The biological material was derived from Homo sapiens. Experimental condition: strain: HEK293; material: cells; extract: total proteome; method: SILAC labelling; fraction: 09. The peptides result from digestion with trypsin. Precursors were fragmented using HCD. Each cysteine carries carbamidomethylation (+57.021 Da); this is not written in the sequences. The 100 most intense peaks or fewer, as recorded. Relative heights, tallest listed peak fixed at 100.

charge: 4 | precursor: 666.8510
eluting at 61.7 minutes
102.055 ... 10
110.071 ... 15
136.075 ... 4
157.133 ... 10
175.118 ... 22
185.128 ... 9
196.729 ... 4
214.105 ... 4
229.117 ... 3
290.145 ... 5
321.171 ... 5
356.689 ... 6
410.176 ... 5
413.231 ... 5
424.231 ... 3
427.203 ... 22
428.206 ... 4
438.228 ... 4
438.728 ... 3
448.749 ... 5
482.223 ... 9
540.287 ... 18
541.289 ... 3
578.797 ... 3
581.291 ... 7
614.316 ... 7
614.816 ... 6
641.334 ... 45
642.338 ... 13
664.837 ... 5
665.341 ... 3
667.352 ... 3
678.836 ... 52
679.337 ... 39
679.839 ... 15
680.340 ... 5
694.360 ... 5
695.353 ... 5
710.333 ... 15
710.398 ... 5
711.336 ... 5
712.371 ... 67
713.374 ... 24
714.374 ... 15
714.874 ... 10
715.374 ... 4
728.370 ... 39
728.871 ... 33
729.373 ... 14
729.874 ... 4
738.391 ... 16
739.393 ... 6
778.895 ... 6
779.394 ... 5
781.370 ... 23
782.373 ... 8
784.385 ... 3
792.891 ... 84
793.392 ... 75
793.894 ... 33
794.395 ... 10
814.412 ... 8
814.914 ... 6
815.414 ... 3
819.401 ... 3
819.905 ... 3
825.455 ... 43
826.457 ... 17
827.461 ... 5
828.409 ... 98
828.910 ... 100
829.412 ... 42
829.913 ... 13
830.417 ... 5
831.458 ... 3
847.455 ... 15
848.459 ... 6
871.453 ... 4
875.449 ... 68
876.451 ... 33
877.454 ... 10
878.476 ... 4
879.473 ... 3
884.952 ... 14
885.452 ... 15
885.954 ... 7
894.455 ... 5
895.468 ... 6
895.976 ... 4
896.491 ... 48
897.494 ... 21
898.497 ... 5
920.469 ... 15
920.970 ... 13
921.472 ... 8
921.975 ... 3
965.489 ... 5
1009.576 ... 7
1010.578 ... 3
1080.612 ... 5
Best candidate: YRLSFAHPPSAEVEAIALATLHDR (99%)
Modifications: none
Molecular formula: C120H186N34O35
Precursor mass error: -2.7 ppm
Explained intensity: 91%
Backbone bonds with an ion: 16 of 23
Observed mass: 2663.375 Da
Fragment annotation:
102.06: imm. E
110.07: imm. H
136.08: imm. Y
157.13: int(AI-CO)
175.12: y1+
185.13: int(AI)
214.11: y3++
229.12: int(EV)
290.15: y2+
321.17: y5++
356.69: y6++
410.18: y3-NH3+
413.23: y7++
427.20: y3+
428.21: y3+ isotope
438.23: b7++
438.73: b7++ isotope
448.75: y8++
482.22: int(PPSAE)
540.29: y4+
541.29: y4+ isotope
578.80: b10++
581.29: int(PPSAEV)
614.32: b11++
614.82: b11++ isotope
641.33: y5+
642.34: y5+ isotope
678.84: b12++
679.34: b12++ isotope
679.84: b12++ 2nd isotope
680.34: b12++ 3rd isotope
694.36: y6-H2O+
710.40: a6+
712.37: y6+
713.37: y6+ isotope
714.37: y6+ 2nd isotope
715.37: y6+ 3rd isotope
728.37: b13++
728.87: b13++ isotope
729.37: b13++ 2nd isotope
729.87: b13++ 3rd isotope
738.39: b6+
739.39: b6+ isotope
784.39: b14-NH3++
792.89: b14++
793.39: b14++ isotope
793.89: b14++ 2nd isotope
794.40: b14++ 3rd isotope
819.40: b15-H2O++
819.91: b15-H2O++ isotope
825.46: y7+
826.46: y7+ isotope
827.46: y7+ 2nd isotope
828.41: b15++
828.91: b15++ isotope
829.41: b15++ 2nd isotope
829.91: b15++ 3rd isotope
847.46: a7+
848.46: a7+ isotope
875.45: b7+
876.45: b7+ isotope
877.45: b7+ 2nd isotope
878.48: y8-H2O+
879.47: y8-H2O+ isotope
884.95: b16++
885.45: b16++ isotope
885.95: b16++ 2nd isotope
895.47: y17++
895.98: y17++ isotope
896.49: y8+
897.49: y8+ isotope
898.50: y8+ 2nd isotope
920.47: b17++
920.97: b17++ isotope
921.47: b17++ 2nd isotope
921.98: b17++ 3rd isotope
1009.58: y9+
1010.58: y9+ isotope
1080.61: y10+